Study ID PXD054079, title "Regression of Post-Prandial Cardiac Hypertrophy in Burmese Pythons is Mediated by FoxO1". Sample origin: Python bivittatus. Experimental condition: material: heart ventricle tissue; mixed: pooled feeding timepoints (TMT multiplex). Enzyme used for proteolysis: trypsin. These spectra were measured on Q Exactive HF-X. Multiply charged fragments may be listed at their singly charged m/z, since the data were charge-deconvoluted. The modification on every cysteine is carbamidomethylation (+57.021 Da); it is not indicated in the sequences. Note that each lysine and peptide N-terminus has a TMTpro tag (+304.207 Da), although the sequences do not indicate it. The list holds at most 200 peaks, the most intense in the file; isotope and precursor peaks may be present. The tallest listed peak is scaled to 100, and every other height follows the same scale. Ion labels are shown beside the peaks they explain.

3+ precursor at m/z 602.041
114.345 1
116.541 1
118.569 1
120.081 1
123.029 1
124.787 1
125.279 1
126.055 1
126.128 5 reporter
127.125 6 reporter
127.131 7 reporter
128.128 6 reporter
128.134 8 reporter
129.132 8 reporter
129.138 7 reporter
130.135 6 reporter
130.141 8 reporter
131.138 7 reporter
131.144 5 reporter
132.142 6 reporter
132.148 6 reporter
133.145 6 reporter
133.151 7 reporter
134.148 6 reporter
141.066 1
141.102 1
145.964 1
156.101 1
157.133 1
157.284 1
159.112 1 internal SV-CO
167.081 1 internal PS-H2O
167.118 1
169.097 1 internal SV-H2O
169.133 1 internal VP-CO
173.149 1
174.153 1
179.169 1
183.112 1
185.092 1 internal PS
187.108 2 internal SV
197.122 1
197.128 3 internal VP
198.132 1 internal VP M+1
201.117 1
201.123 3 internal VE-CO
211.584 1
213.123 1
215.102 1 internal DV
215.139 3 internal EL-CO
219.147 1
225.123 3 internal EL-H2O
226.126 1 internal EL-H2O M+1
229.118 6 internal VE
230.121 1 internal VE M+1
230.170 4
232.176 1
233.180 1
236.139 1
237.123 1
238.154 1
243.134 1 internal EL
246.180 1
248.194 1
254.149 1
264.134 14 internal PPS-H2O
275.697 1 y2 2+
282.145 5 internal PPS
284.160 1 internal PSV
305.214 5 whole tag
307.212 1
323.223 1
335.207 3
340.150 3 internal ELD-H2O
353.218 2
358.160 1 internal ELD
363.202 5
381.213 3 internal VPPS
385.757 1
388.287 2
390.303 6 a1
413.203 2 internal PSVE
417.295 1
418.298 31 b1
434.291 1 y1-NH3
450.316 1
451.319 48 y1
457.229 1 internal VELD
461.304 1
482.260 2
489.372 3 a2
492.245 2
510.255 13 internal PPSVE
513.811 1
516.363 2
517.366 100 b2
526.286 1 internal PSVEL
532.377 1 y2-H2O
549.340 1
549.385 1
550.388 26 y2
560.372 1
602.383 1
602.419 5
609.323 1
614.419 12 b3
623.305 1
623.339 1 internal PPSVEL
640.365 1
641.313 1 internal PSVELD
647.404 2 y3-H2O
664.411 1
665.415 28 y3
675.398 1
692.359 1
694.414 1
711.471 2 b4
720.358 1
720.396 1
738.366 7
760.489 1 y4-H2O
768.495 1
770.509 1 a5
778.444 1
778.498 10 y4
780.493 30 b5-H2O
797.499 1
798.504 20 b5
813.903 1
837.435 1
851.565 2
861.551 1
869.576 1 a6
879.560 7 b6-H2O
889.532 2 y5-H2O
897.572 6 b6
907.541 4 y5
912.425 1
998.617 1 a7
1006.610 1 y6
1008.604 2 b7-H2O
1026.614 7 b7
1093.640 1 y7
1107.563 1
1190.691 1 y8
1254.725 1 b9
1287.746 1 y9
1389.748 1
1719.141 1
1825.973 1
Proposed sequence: IVPPSVELDVK - near certain, 99%
Modified residues: only the fixed ones | Elemental formula: C71[13C]14H144N14[15N]4O23 | Monoisotopic mass: 1803.1003 Da | Explained intensity: 90% | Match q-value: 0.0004 | Protein's organism: Python bivittatus